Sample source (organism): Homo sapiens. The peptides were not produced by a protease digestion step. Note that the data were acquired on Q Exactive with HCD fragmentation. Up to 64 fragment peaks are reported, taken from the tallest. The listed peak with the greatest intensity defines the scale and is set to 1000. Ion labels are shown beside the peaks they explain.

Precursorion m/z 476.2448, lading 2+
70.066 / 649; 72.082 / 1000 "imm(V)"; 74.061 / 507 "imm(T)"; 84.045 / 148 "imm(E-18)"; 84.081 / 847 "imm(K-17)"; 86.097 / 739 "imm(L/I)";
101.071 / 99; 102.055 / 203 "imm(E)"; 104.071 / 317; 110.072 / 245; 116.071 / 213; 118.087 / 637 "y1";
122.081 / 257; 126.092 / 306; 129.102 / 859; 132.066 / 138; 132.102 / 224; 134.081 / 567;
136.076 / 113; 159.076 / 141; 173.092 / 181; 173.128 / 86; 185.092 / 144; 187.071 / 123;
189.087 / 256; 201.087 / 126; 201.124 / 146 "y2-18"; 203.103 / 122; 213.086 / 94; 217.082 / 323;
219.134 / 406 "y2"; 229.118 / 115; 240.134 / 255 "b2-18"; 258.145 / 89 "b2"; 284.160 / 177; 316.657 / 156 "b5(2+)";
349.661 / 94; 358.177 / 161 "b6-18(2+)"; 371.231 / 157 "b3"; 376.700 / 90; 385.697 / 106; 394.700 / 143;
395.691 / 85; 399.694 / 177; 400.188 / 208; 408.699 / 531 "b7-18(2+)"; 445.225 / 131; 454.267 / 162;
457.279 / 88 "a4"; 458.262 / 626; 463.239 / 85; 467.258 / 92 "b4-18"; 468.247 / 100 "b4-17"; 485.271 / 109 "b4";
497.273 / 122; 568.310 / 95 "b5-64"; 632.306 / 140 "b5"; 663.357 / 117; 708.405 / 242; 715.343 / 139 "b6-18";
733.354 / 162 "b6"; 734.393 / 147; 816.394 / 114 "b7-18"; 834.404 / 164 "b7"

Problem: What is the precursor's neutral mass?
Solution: 950.475 Da [(m/z − 1.00728) × 2].

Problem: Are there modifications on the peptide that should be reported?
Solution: Yes, record oxidation on M5.

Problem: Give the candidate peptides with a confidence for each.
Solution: KEINM[+15.9949]TTV
P(correct): 0.99
Lower-ranked matches: none close

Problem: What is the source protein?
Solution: DNA replication ATP-dependent helicase/nuclease DNA2 (DNA2, P51530), residues 536 to 543.

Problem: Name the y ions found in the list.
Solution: y1 and y2.

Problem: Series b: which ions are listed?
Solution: b2, b3, b4, b5, b6 and b7.

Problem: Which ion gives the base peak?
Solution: The m/z 72.082 peak is imm(V), meaning the immonium ion of valine.